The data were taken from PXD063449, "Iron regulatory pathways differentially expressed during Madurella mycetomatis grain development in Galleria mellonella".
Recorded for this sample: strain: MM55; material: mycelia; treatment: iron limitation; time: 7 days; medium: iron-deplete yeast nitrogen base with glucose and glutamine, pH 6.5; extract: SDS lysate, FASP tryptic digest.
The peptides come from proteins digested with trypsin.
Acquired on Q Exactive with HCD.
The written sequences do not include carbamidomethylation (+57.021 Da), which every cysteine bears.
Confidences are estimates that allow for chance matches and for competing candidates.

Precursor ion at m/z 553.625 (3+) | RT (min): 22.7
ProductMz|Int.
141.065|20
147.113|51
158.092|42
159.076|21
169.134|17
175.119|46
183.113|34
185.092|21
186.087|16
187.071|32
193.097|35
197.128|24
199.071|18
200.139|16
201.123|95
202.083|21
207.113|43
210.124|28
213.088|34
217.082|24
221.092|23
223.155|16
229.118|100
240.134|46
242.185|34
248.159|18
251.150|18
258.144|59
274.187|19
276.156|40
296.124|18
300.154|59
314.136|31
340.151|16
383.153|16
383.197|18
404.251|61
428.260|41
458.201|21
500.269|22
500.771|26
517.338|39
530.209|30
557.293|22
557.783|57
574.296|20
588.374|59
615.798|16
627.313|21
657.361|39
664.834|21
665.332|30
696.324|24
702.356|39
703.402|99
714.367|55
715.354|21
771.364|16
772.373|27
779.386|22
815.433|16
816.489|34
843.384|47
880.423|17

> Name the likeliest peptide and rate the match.
NAKPDTSELDALKEK (confident, 99%)

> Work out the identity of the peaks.
y1: 147.113
y2: 276.156
y3: 404.251
y4: 517.338
y5: 588.374
y6: 703.402
y7: 816.489
b2: 186.087
b6: 627.313
b8: 843.384
y2-H2O: 258.144
y12-NH3++: 664.834
b7-H2O: 696.324
a2: 158.092
int PDT-H2O: 296.124
int LDA: 300.154
int PDT: 314.136
int PDTSE: 530.209
y12-NH3++ M+1: 665.332

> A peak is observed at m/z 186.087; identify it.
m/z 186.087, ion b2, the first 2 residues (NA), charge 1+.

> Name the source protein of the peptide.
Uncharacterized protein (MMYC01_209311, A0A175VU27), residues 973 to 987.

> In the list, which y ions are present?
y1, y2, y3, y4, y5, y6 and y7.

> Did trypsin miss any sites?
Missed cleavages: 1; C-terminal to K13.